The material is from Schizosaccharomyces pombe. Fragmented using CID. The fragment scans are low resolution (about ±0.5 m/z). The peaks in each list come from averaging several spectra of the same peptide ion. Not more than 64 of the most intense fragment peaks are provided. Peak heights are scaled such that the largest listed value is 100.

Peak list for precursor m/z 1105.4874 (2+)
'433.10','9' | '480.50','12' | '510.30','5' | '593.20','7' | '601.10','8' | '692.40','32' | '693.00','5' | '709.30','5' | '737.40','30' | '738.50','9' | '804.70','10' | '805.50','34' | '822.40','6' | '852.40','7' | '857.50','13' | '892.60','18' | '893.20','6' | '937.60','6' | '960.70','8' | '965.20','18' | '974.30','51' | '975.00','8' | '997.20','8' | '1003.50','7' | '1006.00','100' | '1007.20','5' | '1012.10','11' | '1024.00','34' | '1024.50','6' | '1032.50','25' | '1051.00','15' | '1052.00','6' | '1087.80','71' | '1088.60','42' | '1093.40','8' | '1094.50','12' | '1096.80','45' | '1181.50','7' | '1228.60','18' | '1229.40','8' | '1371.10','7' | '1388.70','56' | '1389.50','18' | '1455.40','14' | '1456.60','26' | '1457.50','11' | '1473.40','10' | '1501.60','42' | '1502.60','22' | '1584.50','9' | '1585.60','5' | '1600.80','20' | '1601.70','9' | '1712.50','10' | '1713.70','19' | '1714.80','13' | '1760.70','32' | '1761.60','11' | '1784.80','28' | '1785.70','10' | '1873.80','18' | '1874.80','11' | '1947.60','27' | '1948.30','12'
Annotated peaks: y(6) (737.40), y(7) (852.40), y(10) (1228.60), y(11) (1388.70), y(12) (1501.60), y(13) (1600.80), y(14) (1760.70), y(15) (1873.80), y(15)²⁺ (937.60), y(16)²⁺ (1006.00), b(6) (709.30), b(7) (822.40), b(13) (1601.70), b(4)-NH3 (433.10), b(5)-NH3 (593.20), b(6)-NH3 (692.40), b(7)-NH3 (805.50), b(9)-H2O (1093.40), b(9)-NH3 (1094.50), b(10)-NH3 (1181.50), b(12)-NH3 (1456.60), b(14)-NH3 (1713.70), b(15)-NH3 (1784.80), b(17)²⁺ or y(17)-H2O²⁺ (1032.50), precursor-H2O²⁺ (1096.80), y(6)+i (738.50), y(10)+i (1229.40), y(11)+i (1389.50), b(12)-NH3+i (1457.50), y(12)+i (1502.60), b(14)-NH3+i (1714.80), y(14)+i (1761.60), b(15)-NH3+i (1785.70), y(15)+i (1874.80)
Ranked matches:
#1 QAHLC[+57.0215]VLC[+57.0215]ESC[+57.0215]DQEAYVK: 99%
Modifications: carbamidomethylation on C5, carbamidomethylation on C8 and carbamidomethylation on C11
Molecular formula: C91H144N26O32S3
Intensity explained: 61%
Bond coverage: 10 of 17
Order not shown by the fragments: Q1-A2, E9-C11, E14-K18